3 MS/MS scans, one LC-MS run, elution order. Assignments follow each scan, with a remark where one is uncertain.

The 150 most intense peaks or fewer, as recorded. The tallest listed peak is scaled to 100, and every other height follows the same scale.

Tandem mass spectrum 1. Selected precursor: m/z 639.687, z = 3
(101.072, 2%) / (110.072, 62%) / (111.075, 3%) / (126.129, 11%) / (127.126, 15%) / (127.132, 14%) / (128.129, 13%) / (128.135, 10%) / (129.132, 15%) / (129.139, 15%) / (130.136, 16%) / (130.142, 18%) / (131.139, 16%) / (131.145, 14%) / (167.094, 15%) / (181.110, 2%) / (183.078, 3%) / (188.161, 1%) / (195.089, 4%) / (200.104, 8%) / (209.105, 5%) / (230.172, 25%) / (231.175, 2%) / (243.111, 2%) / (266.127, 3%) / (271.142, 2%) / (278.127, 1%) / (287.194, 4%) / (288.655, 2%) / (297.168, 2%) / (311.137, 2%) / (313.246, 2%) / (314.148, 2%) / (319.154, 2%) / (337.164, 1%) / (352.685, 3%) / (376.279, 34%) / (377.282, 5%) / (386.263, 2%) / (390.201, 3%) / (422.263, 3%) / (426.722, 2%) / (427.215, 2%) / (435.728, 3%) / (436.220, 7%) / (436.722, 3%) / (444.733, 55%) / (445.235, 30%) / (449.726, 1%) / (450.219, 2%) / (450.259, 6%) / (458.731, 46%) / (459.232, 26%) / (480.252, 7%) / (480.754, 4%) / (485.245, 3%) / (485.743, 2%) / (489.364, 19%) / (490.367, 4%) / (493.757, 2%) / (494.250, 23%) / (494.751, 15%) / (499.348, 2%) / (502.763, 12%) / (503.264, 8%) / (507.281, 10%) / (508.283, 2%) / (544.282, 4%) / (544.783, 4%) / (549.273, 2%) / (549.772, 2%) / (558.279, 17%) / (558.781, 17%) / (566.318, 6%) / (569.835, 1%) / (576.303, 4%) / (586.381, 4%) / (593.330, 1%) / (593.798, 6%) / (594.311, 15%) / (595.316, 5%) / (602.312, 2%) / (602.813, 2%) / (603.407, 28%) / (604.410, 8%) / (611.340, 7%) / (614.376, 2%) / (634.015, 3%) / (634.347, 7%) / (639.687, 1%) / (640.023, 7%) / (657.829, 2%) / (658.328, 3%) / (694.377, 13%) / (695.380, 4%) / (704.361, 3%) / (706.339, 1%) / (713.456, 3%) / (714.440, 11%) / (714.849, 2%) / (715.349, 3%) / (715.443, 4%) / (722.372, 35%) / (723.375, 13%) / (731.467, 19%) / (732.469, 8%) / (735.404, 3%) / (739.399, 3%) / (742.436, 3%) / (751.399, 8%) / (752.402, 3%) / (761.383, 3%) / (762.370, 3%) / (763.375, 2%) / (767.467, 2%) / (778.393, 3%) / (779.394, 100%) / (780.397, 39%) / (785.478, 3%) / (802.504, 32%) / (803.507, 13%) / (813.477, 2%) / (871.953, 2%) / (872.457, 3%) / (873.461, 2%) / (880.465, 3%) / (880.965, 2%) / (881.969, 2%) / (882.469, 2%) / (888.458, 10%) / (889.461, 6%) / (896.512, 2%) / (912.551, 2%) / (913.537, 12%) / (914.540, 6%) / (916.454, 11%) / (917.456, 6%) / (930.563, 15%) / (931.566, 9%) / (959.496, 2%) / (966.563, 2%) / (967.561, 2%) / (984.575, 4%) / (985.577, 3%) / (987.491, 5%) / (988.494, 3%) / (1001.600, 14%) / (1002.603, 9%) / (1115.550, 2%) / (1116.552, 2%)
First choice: (tmt)-GYGSQGHAQAQNLK(tmt) (prob. 99%)
Marked peaks:
- imm(Q), 101.072
- imm(H), 110.072
- imm(H)+i, 111.075
- reporter, 126.129
- reporter, 127.126
- reporter, 127.132
- reporter, 128.129
- reporter, 128.135
- reporter, 129.132
- reporter, 129.139
- reporter, 130.136
- reporter, 130.142
- reporter, 131.139
- reporter, 131.145
- internal-GH-CO, 167.094
- internal-HA-CO, 181.110
- internal-GH, 195.089
- internal-AQ, 200.104
- internal-HA, 209.105
- intact tag, 230.172
- intact tag+i, 231.175
- internal-QN, 243.111
- internal-GHA, 266.127
- internal-AQA, 271.142
- b1, 287.194
- internal-AQN, 314.148
- internal-HAQ, 337.164
- y1, 376.279
- y1+i, 377.282
- a2, 422.263
- b7-H2O(2+), 449.726
- b7-NH3(2+), 450.219
- b2, 450.259
- b7(2+), 458.731
- b7(2+)+i, 459.232
- b8-H2O(2+), 485.245
- b8-H2O(2+)+i, 485.743
- y2, 489.364
- y2+i, 490.367
- b8(2+), 494.250
- b8(2+)+i, 494.751
- b3, 507.281
- b3+i, 508.283
- b9-H2O(2+), 549.273
- b9-H2O(2+)+i, 549.772
- b9(2+), 558.279
- b9(2+)+i, 558.781
- a4, 566.318
- y8(2+), 569.835
- b4-H2O, 576.303
- y3-NH3, 586.381
- b10(2+), 593.798
- b4, 594.311
- b4+i, 595.316
- y3, 603.407
- y3+i, 604.410
- parent-NH3(3+), 634.015
- parent(3+), 639.687
- b11(2+), 657.829
- b11(2+)+i, 658.328
- a5, 694.377
- a5+i, 695.380
- b5-H2O, 704.361
- b12-NH3(2+), 706.339
- y4-H2O, 713.456
- y4-NH3, 714.440
- b12(2+), 714.849
- y4-NH3+i, 715.443
- b5, 722.372
- b5+i, 723.375
- y4, 731.467
- y4+i, 732.469
- a6, 751.399
- a6+i, 752.402
- b6-H2O, 761.383
- b6-NH3, 762.370
- b6-NH3+i, 763.375
- b6, 779.394
- b6+i, 780.397
- y5-NH3, 785.478
- y5, 802.504
- y5+i, 803.507
- a7, 888.458
- a7+i, 889.461
- y6-NH3, 913.537
- y6-NH3+i, 914.540
- b7, 916.454
- b7+i, 917.456
- y6, 930.563
- y6+i, 931.566
- a8, 959.496
- y7-NH3, 984.575
- y7-NH3+i, 985.577
- b8, 987.491
- b8+i, 988.494
- y7, 1001.600
- y7+i, 1002.603
- b9, 1115.550
- b9+i, 1116.552

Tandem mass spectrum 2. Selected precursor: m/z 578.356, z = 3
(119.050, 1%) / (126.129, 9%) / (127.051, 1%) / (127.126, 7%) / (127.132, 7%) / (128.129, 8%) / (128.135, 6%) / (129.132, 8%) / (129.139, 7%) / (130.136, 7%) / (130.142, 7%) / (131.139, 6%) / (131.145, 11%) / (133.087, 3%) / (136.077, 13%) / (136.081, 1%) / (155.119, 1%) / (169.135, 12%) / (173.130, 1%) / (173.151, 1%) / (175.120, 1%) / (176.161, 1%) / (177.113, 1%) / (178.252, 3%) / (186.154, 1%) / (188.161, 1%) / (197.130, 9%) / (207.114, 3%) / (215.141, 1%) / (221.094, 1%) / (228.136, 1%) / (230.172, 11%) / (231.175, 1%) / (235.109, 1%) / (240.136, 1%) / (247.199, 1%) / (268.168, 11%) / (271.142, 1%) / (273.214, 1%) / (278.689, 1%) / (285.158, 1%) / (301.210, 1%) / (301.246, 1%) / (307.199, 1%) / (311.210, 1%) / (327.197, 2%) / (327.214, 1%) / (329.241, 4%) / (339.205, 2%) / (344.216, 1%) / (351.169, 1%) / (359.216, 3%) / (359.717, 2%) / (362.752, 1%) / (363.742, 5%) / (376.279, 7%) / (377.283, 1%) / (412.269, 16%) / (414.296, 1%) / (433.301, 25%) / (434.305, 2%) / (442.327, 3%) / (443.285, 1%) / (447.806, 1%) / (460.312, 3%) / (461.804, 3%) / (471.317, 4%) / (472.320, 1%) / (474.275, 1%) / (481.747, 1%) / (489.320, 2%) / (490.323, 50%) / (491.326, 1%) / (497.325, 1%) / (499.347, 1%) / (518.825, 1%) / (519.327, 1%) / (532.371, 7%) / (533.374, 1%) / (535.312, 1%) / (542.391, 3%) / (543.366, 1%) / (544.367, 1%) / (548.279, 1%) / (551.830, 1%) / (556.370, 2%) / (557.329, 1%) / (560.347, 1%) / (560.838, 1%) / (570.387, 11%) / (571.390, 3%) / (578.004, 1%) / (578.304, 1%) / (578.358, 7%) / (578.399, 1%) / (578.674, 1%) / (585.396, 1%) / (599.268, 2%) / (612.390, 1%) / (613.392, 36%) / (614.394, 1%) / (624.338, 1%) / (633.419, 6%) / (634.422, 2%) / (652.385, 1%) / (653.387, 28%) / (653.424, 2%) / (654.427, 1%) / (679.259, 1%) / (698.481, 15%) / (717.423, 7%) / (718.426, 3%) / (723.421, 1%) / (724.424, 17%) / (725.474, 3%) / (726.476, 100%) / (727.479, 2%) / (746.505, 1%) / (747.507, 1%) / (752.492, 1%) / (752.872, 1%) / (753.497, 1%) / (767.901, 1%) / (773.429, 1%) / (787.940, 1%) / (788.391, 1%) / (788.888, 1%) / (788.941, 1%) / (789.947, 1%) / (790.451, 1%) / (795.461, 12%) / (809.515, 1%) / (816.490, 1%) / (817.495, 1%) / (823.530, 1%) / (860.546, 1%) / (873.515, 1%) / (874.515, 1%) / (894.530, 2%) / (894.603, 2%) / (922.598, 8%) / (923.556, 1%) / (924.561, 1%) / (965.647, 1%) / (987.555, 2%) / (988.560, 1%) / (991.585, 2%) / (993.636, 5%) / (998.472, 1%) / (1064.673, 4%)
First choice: (tmt)-ALGVM(ox)VGNLTVGK(tmt) (prob. 90%)
Marked peaks:
- reporter, 126.129
- reporter, 127.126
- reporter, 127.132
- reporter, 128.129
- reporter, 128.135
- reporter, 129.132
- reporter, 129.139
- reporter, 130.136
- reporter, 130.142
- reporter, 131.139
- reporter, 131.145
- intact tag, 230.172
- intact tag+i, 231.175
- a1, 273.214
- b1, 301.210
- y1, 376.279
- y1+i, 377.283
- b2, 414.296
- y2, 433.301
- y2+i, 434.305
- b3, 471.317
- b3+i, 472.320
- y3, 532.371
- y3+i, 533.374
- a4, 542.391
- b4, 570.387
- b4+i, 571.390
- parent(3+), 578.358
- y4, 633.419
- y4+i, 634.422
- b5-CH4SO, 653.424
- b5-CH4SO+i, 654.427
- b5, 717.423
- b5+i, 718.426
- y5, 746.505
- y5+i, 747.507
- b6-CH4SO, 752.492
- b6-CH4SO+i, 753.497
- b7-CH4SO, 809.515
- b6, 816.490
- b6+i, 817.495
- y6, 860.546
- b7, 873.515
- b7+i, 874.515
- b8-CH4SO, 923.556
- b8-CH4SO+i, 924.561
- b8, 987.555
- b8+i, 988.560

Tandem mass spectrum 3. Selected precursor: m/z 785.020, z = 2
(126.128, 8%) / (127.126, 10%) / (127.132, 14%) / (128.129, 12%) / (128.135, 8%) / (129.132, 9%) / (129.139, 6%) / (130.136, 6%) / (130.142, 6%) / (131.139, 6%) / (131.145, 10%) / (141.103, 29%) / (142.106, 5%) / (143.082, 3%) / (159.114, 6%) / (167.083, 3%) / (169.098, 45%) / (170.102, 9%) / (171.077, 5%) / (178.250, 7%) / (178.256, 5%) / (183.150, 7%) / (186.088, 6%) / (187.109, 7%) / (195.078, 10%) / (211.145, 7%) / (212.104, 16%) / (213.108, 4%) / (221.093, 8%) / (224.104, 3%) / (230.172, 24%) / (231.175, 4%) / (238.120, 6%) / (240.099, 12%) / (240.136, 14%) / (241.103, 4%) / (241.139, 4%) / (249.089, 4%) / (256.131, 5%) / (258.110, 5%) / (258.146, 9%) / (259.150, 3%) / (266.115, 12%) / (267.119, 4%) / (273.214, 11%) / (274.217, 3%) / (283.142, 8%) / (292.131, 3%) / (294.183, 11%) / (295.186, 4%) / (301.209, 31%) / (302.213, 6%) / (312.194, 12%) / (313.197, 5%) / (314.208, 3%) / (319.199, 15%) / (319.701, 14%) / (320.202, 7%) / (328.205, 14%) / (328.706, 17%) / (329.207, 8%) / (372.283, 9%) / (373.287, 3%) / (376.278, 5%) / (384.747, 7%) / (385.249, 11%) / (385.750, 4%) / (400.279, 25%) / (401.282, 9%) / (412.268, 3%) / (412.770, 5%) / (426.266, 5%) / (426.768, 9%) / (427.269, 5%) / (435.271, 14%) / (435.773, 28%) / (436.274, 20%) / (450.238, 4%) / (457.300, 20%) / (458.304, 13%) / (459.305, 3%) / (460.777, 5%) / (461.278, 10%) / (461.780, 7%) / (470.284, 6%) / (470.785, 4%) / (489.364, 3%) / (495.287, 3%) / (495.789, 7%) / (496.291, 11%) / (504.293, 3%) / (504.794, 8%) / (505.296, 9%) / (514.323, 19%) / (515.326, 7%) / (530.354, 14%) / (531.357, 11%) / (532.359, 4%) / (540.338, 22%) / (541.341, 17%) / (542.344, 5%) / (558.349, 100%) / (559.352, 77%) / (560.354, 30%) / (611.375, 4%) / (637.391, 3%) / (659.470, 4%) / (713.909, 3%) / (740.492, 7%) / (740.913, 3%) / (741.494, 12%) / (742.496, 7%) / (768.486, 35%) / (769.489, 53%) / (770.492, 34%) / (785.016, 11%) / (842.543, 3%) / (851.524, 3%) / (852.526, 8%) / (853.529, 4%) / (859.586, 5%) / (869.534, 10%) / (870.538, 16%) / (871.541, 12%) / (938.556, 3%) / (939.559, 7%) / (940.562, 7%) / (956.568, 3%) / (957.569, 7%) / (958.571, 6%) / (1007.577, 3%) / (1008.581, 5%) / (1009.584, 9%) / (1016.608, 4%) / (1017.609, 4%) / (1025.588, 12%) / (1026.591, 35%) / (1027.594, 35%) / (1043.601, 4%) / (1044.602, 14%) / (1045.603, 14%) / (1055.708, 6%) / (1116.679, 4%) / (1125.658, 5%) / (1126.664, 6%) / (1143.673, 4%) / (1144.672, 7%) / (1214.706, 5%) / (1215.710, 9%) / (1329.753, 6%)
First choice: (tmt)-AVNPVSLGLLK(tmt) (prob. 65%)
Marked peaks:
- reporter, 126.128
- reporter, 127.126
- reporter, 127.132
- reporter, 128.129
- reporter, 128.135
- reporter, 129.132
- reporter, 129.139
- reporter, 130.136
- reporter, 130.142
- reporter, 131.139
- reporter, 131.145
- intact tag, 230.172
- intact tag+i, 231.175
- a1, 273.214
- a1+i, 274.217
- b1, 301.209
- b1+i, 302.213
- a2, 372.283
- a2+i, 373.287
- y1, 376.278
- b2, 400.279
- b2+i, 401.282
- y2, 489.364
- b3, 514.323
- b3+i, 515.326
- b4, 611.375
- y4, 659.470
- parent(2+), 785.016
- y6, 859.586
- y8, 1055.708

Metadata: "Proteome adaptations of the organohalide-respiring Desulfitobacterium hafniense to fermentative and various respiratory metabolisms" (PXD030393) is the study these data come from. The specimen is from Desulfitobacterium hafniense DCB-2. Recorded for this sample: strain: DCB-2; material: cells; extract: OFF-Gel peptide fraction; fraction: 12. The sample was digested using trypsin. Fragmentation was carried out by HCD, with Orbitrap Fusion Lumos as the instrument.